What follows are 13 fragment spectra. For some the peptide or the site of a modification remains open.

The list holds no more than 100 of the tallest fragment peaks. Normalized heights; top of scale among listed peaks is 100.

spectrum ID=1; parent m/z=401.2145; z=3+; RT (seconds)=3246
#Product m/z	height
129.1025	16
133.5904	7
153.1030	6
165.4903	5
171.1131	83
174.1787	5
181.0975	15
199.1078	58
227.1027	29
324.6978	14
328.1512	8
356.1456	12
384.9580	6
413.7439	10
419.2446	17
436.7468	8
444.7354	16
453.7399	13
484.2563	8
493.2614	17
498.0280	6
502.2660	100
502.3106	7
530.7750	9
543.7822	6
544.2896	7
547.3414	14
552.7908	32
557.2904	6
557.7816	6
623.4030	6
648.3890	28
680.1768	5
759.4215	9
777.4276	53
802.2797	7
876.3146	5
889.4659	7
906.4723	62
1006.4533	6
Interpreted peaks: 419.2446 y3 +RLM, 547.3414 y4 +K, 648.3890 y5 +T, 324.6978 y5^2, 777.4276 y6 +E, 906.4723 y7 +E, 453.7399 y7^2, 502.2660 y8^2 +P, 552.7908 y9^2 +T, 199.1078 b2 +PT, 759.4215 y6-18, 444.7354 y7-18^2, 493.2614 y8-18^2, 543.7822 y9-18^2, 181.0975 b2-18, 171.1131 a2, 227.1027 int. PE, 328.1512 int. TPE, 356.1456 int. PEE
Putative peptide: PTPEETKRLM
Match confidence: secure
Next best: none
Protein: Reticulocalbin-3 (LOC113508566, A0A7E5X2Q6) | Protein positions: 19-28 | Taxon: Trichoplusia ni | Peptide ends: one end was not made by the enzyme

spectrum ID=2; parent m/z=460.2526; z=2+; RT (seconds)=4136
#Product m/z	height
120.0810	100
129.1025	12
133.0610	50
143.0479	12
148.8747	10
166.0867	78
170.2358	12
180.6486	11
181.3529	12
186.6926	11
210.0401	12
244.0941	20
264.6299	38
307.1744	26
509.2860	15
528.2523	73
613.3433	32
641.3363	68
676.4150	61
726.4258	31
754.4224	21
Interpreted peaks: 166.0867 y1 +F, 676.4150 y5, 244.0941 b2 +DQ, 528.2523 b4 +QR, 264.6299 b4^2, 641.3363 b5 +L, 754.4224 b6 +I, 613.3433 a5, 726.4258 a6, 120.0810 immonium F
Putative peptide: DQQRLIF
Match confidence: probable
Next best: none
Peptide ends: one end was not made by the enzyme

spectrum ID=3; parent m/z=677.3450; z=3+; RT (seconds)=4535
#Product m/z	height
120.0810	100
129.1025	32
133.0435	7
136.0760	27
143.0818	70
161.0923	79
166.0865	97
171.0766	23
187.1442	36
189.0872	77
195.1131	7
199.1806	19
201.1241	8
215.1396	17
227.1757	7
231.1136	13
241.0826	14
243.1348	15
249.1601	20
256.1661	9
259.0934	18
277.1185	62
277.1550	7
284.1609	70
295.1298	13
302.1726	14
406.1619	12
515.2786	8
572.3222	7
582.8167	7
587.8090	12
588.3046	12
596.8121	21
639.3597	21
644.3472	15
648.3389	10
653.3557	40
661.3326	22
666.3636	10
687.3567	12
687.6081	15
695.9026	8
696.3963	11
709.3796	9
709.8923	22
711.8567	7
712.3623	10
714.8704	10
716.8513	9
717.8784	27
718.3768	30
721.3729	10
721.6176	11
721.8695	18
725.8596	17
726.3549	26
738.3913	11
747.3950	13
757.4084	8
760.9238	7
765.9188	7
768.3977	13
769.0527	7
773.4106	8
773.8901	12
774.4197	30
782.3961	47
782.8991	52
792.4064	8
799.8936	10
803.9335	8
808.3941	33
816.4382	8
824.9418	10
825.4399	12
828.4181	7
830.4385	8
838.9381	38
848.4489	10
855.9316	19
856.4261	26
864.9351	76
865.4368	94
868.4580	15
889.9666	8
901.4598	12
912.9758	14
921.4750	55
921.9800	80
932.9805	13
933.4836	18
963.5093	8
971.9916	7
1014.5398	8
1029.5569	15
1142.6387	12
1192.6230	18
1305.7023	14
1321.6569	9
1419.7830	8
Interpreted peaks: 166.0865 y1 +F, 295.1298 y2 +E, 828.4181 y6, 808.3941 y12^2, 864.9351 y13^2 +L, 921.4750 y14^2 +I, 971.9916 y15^2 +T, 648.3389 y15^3, 189.0872 b2 +ST, 302.1726 b3 +I, 816.4382 b7, 747.3950 b12^2, 803.9335 b13^2 +I, 868.4580 b14^2 +E, 932.9805 b15^2 +E, 277.1185 y2-18, 406.1619 y3-18, 855.9316 y13-18^2, 856.4261 y13-17^2, 912.9758 y14-17^2, 171.0766 b2-18, 284.1609 b3-18, 738.3913 b12-18^2, 161.0923 a2, 187.1442 int. TI-28, 199.1806 int. IL-28, 215.1396 int. TI, 227.1757 int. IL, 241.0826 int. EE-18, 243.1348 int. IE, 249.1601 int. YI-28, 259.0934 int. EE, 277.1550 int. YI, 515.2786 int. LNMR, 120.0810 immonium F, 136.0760 immonium Y, 865.4368 y13^2 isotope, 921.9800 y14^2 isotope, 933.4836 b15^2 isotope
Putative peptide: STILNMREKEKYIEEF
Match confidence: secure
Next best: none
Protein: Cyclin-dependent kinase 9 (LOC113505617, A0A7E5WUI6) | Protein positions: 19-34 | Taxon: Trichoplusia ni | Peptide ends: one end was not made by the enzyme

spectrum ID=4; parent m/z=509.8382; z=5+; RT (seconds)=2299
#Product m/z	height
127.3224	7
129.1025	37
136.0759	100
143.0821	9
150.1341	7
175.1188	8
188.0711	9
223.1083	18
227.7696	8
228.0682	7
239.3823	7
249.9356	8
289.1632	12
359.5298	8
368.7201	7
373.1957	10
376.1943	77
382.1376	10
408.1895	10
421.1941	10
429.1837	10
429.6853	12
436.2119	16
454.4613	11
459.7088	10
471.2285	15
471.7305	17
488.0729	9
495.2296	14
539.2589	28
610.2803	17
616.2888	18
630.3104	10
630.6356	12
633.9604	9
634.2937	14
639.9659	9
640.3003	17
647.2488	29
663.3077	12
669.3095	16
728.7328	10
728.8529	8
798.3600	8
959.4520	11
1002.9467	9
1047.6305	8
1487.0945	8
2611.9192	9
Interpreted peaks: 175.1188 y1 +R, 289.1632 y2 +N, 376.1943 y3 +S, 539.2589 y4 +Y, 647.2488 b5, 728.8529 b11^2, 616.2888 b15^3, 959.4520 b16^2 +A, 639.9659 b16^3, 1002.9467 b17^2 +S, 136.0759 immonium Y, 640.3003 b16^3 isotope
Putative peptide: DRMEDYKKAYRSESSASYSNR isolated at M+2
Match confidence: probable
Next best: none
Protein: Zinc finger protein on ecdysone puffs-like isoform X1 (LOC113497025, A0A7E5VVB2) | Protein positions: 122-142 | Taxon: Trichoplusia ni

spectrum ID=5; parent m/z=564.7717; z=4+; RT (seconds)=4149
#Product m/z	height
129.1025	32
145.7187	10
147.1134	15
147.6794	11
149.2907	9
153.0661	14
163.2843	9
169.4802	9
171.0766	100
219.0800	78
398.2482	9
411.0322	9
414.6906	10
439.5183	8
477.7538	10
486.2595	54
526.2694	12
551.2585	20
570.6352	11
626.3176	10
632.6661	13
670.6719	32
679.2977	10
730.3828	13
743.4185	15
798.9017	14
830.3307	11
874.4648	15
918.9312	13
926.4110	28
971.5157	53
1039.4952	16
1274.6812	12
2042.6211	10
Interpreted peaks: 147.1134 y1 +K, 743.4185 y7, 874.4648 y8 +M, 971.5157 y9 +P, 486.2595 y9^2, 730.3828 y14^2, 798.9017 y15^2 +H, 570.6352 y16^3 +L, 670.6719 y19^3 +N(deam)GQ, 129.1025 y1-18, 477.7538 y9-17^2, 918.9312 b17-18^2, 219.0800 a2
Putative peptide: DMN(deam)GQLHGNFGLPMGRQGPTK
Match confidence: probable
Next best: none
Protein: Uncharacterized protein LOC113501910 isoform X1 (LOC113501910, A0A7E5WED3) | Protein positions: 406-426 | Taxon: Trichoplusia ni

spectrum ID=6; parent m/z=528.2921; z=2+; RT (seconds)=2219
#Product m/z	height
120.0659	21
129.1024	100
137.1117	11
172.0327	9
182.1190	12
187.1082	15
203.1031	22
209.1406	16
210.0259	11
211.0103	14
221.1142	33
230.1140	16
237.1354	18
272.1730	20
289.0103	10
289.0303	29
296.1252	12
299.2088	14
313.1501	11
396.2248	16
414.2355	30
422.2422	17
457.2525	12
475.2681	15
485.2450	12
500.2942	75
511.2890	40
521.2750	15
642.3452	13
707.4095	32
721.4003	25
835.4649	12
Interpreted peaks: 120.0659 y1 +T, 221.1142 y2 +T, 642.3452 y6, 414.2355 b4, 511.2890 b5 +P, 707.4095 b7 +PV, 835.4649 b8 +Q, 203.1031 y2-18, 396.2248 b4-18, 187.1082 a2, 299.2088 int. VKA, 422.2422 int. PPVQ
Putative peptide: DVKAPPVQTT
Match confidence: secure
Next best: none
Protein: Ankyrin repeat domain-containing protein 17 isoform X1 (LOC113496677, A0A7E5VUF2) | Protein positions: 1727-1736 | Taxon: Trichoplusia ni | Peptide ends: one end was not made by the enzyme

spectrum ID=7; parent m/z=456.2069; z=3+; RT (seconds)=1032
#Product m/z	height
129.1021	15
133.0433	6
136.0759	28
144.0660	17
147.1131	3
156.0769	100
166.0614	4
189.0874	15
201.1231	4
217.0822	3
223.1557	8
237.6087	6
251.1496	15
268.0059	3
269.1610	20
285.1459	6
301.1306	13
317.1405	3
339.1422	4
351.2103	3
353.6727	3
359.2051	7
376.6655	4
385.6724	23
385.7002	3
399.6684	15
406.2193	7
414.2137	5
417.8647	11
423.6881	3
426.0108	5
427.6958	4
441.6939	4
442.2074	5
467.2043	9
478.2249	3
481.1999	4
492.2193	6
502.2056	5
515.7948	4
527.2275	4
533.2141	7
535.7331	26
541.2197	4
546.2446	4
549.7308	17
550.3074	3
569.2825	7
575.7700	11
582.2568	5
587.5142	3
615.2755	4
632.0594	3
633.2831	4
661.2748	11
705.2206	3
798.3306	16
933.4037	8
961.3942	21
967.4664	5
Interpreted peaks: 156.0769 y1 +H, 269.1610 y2 +L, 406.2193 y3 +H, 569.2825 y4 +Y, 285.1459 y4^2, 353.6727 y5^2 +H, 575.7700 y8^2 +C(cam)RQ, 417.8647 y9^3 +T, 217.0822 b2 +DT, 533.2141 b4 +C(cam)R, 661.2748 b5 +Q, 798.3306 b6 +H, 399.6684 b6^2, 961.3942 b7 +Y, 481.1999 b7^2, 549.7308 b8^2 +H, 251.1496 y2-18, 541.2197 b8-17^2, 189.0874 a2, 933.4037 a7, 301.1306 int. HY, 317.1405 int. C(cam)R, 414.2137 int. YHL, 546.2446 int. TC(cam)RQ, 582.2568 int. C(cam)RQH, 133.0433 immonium C(cam), 136.0759 immonium Y
Putative peptide: DTC(cam)RQHYHLH
Match confidence: secure
Next best: none
Protein: PHD finger protein 14 isoform X1 (LOC113500783, A0A7E5WAL0) | Protein positions: 583-592 | Taxon: Trichoplusia ni | Peptide ends: one end was not made by the enzyme

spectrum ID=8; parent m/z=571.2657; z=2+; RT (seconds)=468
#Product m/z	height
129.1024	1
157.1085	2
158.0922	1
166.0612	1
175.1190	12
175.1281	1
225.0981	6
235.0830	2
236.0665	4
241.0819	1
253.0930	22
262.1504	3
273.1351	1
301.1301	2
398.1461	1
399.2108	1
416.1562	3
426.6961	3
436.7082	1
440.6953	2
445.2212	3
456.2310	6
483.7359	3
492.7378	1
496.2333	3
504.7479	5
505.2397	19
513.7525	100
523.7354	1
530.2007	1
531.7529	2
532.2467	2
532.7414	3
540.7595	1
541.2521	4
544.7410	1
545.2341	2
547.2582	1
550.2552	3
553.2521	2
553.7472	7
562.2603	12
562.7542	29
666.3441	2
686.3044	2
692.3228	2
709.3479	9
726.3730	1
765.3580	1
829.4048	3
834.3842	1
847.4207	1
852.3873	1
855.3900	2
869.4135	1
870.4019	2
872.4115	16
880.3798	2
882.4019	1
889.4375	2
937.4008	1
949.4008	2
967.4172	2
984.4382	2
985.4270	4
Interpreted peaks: 175.1190 y1 +R, 262.1504 y2 +S, 399.2108 y3 +H, 456.2310 y4 +G, 726.3730 y6 +NR, 889.4375 y7 +Y, 445.2212 y7^2, 513.7525 y8^2 +H, 253.0930 b2 +DH, 416.1562 b3 +Y, 530.2007 b4 +N, 686.3044 b5 +R, 880.3798 b7 +GH, 440.6953 b7^2, 967.4172 b8 +S, 157.1085 y1-18, 158.0922 y1-17, 709.3479 y6-17, 872.4115 y7-17, 436.7082 y7-17^2, 504.7479 y8-18^2, 505.2397 y8-17^2, 235.0830 b2-18, 398.1461 b3-18, 949.4008 b8-18, 225.0981 a2, 852.3873 a7, 562.2603 precursor-18^2, 562.7542 precursor-17^2, 273.1351 int. HY-28, 301.1301 int. HY
Putative peptide: DHYNRGHSR
Match confidence: secure
Next best: none
Protein: Cleavage and polyadenylation specificity factor subunit 6 (LOC113500207, A0A7E5W943) | Protein positions: 677-685 | Taxon: Trichoplusia ni | Peptide ends: one end was not made by the enzyme

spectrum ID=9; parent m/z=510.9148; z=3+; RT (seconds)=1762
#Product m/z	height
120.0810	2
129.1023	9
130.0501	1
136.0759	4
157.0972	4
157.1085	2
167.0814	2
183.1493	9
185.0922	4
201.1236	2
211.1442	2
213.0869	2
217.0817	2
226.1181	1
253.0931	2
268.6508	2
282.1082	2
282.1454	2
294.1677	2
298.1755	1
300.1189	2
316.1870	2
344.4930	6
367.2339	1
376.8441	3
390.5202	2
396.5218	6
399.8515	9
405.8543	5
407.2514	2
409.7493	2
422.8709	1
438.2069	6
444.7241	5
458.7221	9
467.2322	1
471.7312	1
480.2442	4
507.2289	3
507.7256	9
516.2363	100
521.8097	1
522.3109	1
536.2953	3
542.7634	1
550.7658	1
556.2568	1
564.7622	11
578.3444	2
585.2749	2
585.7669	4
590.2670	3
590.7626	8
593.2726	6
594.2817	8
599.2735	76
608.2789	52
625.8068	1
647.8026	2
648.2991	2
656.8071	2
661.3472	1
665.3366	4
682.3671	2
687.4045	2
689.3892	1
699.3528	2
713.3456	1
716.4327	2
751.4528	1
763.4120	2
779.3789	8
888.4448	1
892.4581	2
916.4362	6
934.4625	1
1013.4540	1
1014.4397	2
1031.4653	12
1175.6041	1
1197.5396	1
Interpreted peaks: 316.1870 y3 +PIS, 294.1677 b2 +RH, 407.2514 b3 +L, 536.2953 b4 +E, 268.6508 b4^2, 665.3366 b5 +E, 779.3789 b6 +N, 916.4362 b7 +H, 458.7221 b7^2, 1031.4653 b8 +D, 516.2363 b8^2, 564.7622 b9^2 +P, 608.2789 b10^2 +S, 656.8071 b11^2 +P, 713.3456 b12^2 +I, 201.1236 y2-18, 298.1755 y3-18, 1013.4540 b8-18, 1014.4397 b8-17, 507.2289 b8-18^2, 507.7256 b8-17^2, 1197.5396 b10-18, 599.2735 b10-18^2, 647.8026 b11-18^2, 888.4448 a7, 157.0972 int. PS-28, 167.0814 int. PS-18, 183.1493 int. PI-28, 185.0922 int. PS, 211.1442 int. PI, 213.0869 int. DP, 253.0931 int. HD, 282.1082 int. DPS-18, 282.1454 int. PSP, 300.1189 int. DPS, 648.2991 b11-18^2 isotope
Putative peptide: RHLEENHDPSPIS
Match confidence: secure
Next best: none
Protein: Uncharacterized protein LOC113500859 (LOC113500859, A0A7E5WA94) | Protein positions: 20-32 | Taxon: Trichoplusia ni | Peptide ends: one end was not made by the enzyme

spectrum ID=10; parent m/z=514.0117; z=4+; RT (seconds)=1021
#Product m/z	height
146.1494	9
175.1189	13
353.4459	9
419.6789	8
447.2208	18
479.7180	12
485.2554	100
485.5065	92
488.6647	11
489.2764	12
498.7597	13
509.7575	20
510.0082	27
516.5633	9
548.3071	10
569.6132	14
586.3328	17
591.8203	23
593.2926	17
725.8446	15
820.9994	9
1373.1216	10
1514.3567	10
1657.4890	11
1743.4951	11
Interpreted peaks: 175.1189 y1 +R, 489.2764 y5, 586.3328 y6 +P, 548.3071 y10^2, 591.8203 y11^2 +S, 485.2554 b4, 479.7180 b9^2, 447.2208 b12^3 +PQR, 569.6132 b16^3, 593.2926 b17^3 +A, 725.8446 b13-17^2, 509.7575 precursor-17^4, 510.0082 precursor-17^4 isotope
Putative peptide: DGRREAGESPQRQPAAATR
Match confidence: secure
Next best: none
Protein: Reticulon-like protein (LOC113497813, A0A7E5VYE6) | Protein positions: 45-63 | Taxon: Trichoplusia ni | Peptide ends: one end was not made by the enzyme

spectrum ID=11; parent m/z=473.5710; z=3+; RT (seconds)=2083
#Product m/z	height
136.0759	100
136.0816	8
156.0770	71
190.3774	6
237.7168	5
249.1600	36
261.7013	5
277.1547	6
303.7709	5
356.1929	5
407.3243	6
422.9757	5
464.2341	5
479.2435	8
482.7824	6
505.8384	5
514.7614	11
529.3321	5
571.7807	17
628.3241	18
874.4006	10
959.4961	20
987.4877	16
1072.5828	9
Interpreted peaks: 156.0770 y1 +H, 356.1929 y3 +SL, 479.2435 y8^2, 514.7614 y9^2 +A, 571.7807 y10^2 +N, 628.3241 y11^2 +L, 277.1547 b2 +YL, 249.1600 a2, 136.0759 immonium Y
Putative peptide: YLNAQRESTSLH
Match confidence: secure
Next best: none
Protein: Liprin-alpha-1 isoform X1 (LOC113500255, A0A7E5W8E7) | Protein positions: 322-333 | Taxon: Trichoplusia ni | Peptide ends: one end was not made by the enzyme

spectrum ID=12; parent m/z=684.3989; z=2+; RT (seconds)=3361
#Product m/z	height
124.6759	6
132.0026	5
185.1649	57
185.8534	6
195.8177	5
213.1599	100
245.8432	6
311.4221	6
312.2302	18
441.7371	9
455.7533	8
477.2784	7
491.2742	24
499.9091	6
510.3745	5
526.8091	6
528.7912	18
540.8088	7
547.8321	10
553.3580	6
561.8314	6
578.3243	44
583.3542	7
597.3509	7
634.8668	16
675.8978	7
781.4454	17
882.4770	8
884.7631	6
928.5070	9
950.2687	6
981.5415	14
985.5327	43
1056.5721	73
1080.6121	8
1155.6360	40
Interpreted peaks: 781.4454 y8, 928.5070 y9 +F, 985.5327 y10 +G, 1056.5721 y11 +A, 528.7912 y11^2, 1155.6360 y12 +V, 578.3243 y12^2, 634.8668 y13^2 +L, 213.1599 b2 +VL, 312.2302 b3 +V, 561.8314 b11^2, 597.3509 b12^2 +A, 185.1649 a2
Putative peptide: VLVAGFGRKGHAVG
Match confidence: secure
Next best: none
Protein: Small ribosomal subunit protein uS12 (LOC113494599, A0A7E5VKI7) | Protein positions: 100-113 | Taxon: Trichoplusia ni | Peptide ends: one end was not made by the enzyme

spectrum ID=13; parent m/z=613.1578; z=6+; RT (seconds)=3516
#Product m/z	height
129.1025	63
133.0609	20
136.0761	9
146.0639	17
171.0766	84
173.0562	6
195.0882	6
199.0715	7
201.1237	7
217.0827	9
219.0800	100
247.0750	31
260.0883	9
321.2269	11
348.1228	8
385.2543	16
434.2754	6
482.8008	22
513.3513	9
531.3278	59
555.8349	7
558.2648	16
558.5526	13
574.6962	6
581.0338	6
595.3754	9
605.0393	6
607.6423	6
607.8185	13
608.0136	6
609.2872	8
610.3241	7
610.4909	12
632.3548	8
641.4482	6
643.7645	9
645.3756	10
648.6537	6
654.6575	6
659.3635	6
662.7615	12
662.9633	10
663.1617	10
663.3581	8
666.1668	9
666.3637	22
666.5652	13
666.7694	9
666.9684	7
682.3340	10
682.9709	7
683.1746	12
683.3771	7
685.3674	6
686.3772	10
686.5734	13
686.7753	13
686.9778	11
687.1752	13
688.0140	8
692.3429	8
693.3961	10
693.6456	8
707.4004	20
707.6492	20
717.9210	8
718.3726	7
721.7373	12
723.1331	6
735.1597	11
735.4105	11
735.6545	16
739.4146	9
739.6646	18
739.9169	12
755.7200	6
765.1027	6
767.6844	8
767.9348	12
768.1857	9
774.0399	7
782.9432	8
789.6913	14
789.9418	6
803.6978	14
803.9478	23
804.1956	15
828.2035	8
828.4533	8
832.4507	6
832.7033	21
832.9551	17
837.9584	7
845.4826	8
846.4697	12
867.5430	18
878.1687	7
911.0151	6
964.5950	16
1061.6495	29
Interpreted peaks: 385.2543 y3 +PRL, 513.3513 y4 +K, 641.4482 y5 +K, 321.2269 y5^2, 867.5430 y7 +PE, 434.2754 y7^2, 964.5950 y8 +P, 482.8008 y8^2, 1061.6495 y9 +P, 531.3278 y9^2, 595.3754 y10^2 +K, 717.9210 y12^2 +NM, 846.4697 y14^2 +QE, 721.7373 y18^3, 878.1687 y22^3, 247.0750 b2 +DM, 348.1228 b3 +T, 837.9584 y14-17^2, 219.0800 a2, 610.3241 precursor-17^6, 260.0883 int. N(deam)GS, 610.4909 precursor-17^6 isotope
Putative peptide: DMTN(deam)GSLQGHVEIKTEIKQENMKPPPEKKPRL
Match confidence: favoured
Next best: DMTNGSLQGHVEIKTEIKQENMKPPPEKKPRL isolated at M+1, outside chance
Protein: Mediator of RNA polymerase II transcription subunit 6 (LOC113504853, A0A7E5WQW2) | Protein positions: 253-284 | Taxon: Trichoplusia ni

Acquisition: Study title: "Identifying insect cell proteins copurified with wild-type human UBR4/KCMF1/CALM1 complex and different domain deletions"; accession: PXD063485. This sample is of Trichoplusia ni origin. Sample details: strain: High Five cells; material: purified recombinant human UBR4/KCMF1/CALM1 complex with copurified insect proteins; extract: HisTrap affinity and size-exclusion purification. Digestion was done with Asp-N. Instrument and fragmentation method: Orbitrap Exploris 480, HCD.